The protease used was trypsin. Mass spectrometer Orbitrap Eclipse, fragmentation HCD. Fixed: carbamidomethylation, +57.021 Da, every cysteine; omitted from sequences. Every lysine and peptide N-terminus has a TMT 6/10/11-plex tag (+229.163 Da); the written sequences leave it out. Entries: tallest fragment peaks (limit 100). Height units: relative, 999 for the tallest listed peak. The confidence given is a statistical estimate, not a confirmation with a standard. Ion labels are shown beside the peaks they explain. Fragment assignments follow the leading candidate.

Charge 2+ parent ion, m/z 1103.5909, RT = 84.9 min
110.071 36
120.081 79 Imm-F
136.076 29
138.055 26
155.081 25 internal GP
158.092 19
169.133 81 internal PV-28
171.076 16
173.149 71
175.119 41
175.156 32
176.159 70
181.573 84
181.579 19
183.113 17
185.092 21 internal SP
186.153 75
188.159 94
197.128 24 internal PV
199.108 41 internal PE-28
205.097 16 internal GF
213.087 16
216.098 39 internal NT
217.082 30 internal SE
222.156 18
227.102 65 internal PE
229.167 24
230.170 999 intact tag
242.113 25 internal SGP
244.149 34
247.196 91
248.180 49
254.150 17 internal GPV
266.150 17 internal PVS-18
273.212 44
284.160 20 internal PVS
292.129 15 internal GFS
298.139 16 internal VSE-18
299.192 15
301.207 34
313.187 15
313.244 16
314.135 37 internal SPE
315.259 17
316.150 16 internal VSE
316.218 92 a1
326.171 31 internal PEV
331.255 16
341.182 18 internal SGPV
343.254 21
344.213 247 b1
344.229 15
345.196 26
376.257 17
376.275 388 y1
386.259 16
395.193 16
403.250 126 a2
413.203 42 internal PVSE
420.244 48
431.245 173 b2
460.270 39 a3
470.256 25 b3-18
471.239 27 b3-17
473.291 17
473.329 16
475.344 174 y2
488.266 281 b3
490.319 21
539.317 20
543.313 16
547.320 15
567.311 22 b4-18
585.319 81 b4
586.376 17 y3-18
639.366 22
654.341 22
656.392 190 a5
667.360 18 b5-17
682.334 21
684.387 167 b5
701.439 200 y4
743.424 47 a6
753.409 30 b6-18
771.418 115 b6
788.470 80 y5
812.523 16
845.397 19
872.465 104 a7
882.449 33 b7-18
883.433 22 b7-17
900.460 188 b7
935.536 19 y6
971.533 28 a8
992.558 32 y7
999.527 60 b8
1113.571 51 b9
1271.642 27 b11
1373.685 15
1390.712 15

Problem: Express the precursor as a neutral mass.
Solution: 2205.167 Da, which is the difference m/z − 1.00728 multiplied by 2.

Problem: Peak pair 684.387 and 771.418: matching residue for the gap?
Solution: That is a gap of 87.031, so it matches serine (S) (residue mass 87.032).

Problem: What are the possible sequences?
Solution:
#1 NSGPVSEVNTGFSPEVK (99%)

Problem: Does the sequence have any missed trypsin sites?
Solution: None.

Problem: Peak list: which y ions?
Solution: y1, y2, y4, y5, y6 and y7.

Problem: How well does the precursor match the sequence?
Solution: The theoretical value, m/z 1103.5914, yields a relative error of -0.5 ppm.